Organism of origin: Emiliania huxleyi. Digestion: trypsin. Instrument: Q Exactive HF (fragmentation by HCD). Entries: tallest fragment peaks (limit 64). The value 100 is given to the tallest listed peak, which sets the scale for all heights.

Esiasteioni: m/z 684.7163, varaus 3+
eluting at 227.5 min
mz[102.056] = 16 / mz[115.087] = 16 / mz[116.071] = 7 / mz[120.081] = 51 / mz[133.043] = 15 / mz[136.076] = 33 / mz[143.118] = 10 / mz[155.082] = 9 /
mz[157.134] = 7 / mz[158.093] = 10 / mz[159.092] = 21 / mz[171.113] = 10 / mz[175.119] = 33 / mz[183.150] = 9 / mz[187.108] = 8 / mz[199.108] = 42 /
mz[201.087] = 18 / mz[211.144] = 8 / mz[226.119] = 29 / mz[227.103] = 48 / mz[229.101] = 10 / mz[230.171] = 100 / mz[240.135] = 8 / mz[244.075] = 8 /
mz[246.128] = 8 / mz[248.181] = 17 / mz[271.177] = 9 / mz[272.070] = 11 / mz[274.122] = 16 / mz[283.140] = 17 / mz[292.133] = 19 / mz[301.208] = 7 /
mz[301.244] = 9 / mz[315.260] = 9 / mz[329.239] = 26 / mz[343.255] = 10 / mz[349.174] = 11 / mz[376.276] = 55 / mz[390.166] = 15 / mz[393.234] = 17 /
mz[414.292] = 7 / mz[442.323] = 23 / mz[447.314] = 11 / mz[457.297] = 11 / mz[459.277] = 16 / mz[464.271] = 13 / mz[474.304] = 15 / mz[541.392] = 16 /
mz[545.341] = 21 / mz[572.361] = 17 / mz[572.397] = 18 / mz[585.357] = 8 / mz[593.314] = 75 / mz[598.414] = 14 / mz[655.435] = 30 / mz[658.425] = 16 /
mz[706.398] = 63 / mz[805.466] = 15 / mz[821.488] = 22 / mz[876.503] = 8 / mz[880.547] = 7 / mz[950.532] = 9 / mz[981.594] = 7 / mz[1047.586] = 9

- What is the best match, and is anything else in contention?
  [TMT6plex]-YAELVAEPEYLASVLR - 0.99

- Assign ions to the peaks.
  imm. E 102.056, imm. Y 136.076, y1-NH3 158.093, y1 175.119, intact tag 230.171, y2-NH3 271.177, internal PEY 390.166, b1 393.234, b2 464.271, y4 474.304, y5 545.341, b3 593.314, y6 658.425, b4 706.398, b5 805.466, y7 821.488, b6 876.503, y8 950.532, y9 1047.586

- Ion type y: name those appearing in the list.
  y1, y4, y5, y6, y7, y8 and y9.

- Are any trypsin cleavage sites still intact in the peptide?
  It has none.